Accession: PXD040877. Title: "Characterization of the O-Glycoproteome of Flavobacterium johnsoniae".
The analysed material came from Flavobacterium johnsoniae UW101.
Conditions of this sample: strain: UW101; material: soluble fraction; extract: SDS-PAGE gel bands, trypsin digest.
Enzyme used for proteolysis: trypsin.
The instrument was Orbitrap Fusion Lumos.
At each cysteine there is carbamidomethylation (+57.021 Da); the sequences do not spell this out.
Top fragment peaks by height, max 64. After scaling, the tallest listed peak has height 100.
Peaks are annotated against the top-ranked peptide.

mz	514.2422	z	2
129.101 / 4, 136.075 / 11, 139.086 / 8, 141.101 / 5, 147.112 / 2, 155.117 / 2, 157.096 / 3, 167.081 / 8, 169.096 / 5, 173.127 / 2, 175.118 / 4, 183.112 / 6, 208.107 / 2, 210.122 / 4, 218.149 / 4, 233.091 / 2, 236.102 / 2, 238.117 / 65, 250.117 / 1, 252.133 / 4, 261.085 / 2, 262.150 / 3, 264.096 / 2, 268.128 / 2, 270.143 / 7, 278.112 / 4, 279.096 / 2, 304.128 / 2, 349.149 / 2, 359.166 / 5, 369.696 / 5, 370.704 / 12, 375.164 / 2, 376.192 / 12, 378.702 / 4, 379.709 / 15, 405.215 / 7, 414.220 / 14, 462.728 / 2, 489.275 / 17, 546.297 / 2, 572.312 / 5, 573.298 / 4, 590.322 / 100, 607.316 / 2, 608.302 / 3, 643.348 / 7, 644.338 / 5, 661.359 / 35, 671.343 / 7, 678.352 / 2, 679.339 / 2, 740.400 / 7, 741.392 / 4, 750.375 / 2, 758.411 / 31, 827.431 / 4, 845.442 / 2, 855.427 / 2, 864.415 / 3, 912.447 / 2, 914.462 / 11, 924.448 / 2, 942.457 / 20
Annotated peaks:
147.112: y1
218.149: y2
608.302: y6
679.339: y7
750.375: y8
864.415: y9
278.112: b2
349.149: b3
129.101: y1-H2O
261.085: b2-NH3
250.117: a2
136.075: Y immonium
Top hit: YNAAFAGN[+0.9840]AK
Probability correct: 75%